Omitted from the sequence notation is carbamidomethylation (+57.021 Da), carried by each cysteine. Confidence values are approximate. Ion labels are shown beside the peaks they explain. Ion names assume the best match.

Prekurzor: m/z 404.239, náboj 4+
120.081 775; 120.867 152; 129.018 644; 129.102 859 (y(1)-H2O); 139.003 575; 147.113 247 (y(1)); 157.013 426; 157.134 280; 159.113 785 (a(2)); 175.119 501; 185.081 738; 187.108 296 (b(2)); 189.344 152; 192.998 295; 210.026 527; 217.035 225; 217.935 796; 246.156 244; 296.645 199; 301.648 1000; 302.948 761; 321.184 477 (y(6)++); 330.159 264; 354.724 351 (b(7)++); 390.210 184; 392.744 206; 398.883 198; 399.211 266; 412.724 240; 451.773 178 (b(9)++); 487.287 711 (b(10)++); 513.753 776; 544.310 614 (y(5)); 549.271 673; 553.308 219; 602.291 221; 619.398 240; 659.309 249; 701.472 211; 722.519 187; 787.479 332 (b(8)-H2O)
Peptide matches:
1. SVKKPAPPPAPPQATK - strong, 90%
Mods: none; Calculated mass: 1612.9301 Da; Intensity explained: 28%; Bonds covered: 6 of 15; Source protein: Zinc finger CCCH domain-containing protein 18 (ZC3H18, Q86VM9); Residues: 636-651; Protein's organism: Homo sapiens; Measured neutral mass: 1612.927 Da; Stretches of unproven order: S1-V2, K3-P7, P12-T15

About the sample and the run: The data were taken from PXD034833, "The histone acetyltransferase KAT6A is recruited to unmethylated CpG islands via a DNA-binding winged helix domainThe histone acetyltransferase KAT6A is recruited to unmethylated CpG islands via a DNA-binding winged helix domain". Sample organism: Homo sapiens. The sample: strain: HEK293; material: cells; extract: FLAG immunoprecipitation. Digestion: trypsin. Which instrument and fragmentation? Q Exactive HF and HCD.